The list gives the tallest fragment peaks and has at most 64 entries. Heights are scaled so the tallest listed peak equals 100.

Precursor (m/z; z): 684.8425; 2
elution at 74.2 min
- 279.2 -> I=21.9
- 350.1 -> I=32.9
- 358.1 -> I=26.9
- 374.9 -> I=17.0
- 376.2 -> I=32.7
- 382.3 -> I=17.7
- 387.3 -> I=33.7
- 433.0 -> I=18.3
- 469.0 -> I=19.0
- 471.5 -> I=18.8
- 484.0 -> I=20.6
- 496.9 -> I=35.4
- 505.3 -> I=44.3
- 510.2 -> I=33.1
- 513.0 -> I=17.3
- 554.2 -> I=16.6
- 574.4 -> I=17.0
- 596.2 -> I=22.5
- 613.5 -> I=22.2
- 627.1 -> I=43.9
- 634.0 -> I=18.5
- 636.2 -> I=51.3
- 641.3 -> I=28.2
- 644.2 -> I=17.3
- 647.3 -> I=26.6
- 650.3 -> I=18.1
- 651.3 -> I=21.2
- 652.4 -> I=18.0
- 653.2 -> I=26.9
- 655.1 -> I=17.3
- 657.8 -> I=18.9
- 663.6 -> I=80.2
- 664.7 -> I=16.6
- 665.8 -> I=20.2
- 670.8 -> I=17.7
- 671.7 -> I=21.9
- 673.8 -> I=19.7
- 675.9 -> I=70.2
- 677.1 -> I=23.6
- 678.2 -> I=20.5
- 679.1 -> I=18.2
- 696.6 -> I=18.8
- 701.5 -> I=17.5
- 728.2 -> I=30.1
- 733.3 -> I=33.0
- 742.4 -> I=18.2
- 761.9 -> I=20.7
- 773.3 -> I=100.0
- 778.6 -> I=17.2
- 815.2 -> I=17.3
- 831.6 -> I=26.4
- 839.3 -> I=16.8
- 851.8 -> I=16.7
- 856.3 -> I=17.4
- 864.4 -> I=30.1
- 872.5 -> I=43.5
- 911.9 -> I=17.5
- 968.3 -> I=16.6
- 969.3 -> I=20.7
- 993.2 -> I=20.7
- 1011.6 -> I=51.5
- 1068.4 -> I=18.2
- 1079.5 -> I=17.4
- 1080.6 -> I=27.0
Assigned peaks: 376.2 -> y1 | 505.3 -> y2 | 636.2 -> y3 | 773.3 -> y4 | 387.3 -> y4++ | 872.5 -> y5 | 510.2 -> y6++ | 627.1 -> y8++ | 279.2 -> b2 | 350.1 -> b3 | 596.2 -> b5 | 733.3 -> b6 | 864.4 -> b7 | 675.9 -> precursor-H2O++
Proposed sequence: DYAFVHMEK[TMT6plex]
Confidence: near certain, 99%
Calculated monoisotopic mass: 1367.6747 Da; Order not fixed by the main ion series: none

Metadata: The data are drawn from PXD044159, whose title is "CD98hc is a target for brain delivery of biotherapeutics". The origin of the sample is Homo sapiens. Proteins were digested with trypsin. Fragmentation was carried out by CID, with Orbitrap Fusion as the instrument. Fragment tolerance: 0.5 m/z.